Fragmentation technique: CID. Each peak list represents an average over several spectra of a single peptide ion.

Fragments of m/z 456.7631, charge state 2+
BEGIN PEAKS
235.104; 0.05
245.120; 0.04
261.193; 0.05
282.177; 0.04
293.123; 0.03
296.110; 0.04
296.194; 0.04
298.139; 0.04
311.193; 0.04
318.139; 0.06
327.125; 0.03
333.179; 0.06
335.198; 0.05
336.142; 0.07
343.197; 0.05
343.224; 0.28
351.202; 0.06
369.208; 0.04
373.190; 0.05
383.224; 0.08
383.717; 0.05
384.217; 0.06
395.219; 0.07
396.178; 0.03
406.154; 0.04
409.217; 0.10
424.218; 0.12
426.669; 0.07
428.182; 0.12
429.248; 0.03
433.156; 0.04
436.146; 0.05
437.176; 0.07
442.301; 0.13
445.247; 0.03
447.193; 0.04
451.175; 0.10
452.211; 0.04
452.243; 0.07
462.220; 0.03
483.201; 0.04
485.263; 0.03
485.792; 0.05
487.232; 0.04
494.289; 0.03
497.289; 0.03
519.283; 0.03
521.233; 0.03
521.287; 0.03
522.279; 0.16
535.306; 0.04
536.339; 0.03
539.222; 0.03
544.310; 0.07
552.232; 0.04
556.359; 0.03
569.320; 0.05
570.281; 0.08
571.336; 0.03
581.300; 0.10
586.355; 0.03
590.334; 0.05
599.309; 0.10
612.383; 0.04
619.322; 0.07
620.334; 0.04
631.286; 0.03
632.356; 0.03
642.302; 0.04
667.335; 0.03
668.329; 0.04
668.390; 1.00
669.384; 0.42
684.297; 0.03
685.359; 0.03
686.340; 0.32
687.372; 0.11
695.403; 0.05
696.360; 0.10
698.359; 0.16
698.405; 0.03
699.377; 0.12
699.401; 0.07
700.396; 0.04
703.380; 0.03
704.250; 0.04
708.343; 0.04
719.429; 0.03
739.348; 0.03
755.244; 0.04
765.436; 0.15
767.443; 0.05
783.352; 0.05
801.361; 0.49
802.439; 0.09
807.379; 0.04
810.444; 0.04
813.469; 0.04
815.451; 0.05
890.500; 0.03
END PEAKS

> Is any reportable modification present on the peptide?
No.

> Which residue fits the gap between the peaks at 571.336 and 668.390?
The interval measures 97.054 and matches proline (P), residue mass 97.053.

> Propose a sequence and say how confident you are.
  FPPEVPVK - 99%

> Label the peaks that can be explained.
{"y3": 343.224, "y4": 442.301, "y5": 571.336, "y6": 668.390, "y7": 765.436, "y7^2+": 383.224, "b2": 245.120, "b5": 570.281, "b6": 667.335, "internal-VPV": 296.194, "internal-PEVPV": 522.279, "y6 iso1": 669.384}

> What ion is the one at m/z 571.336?
At m/z 571.336: y5, corresponding to the last 5 residues (EVPVK), charge 1+.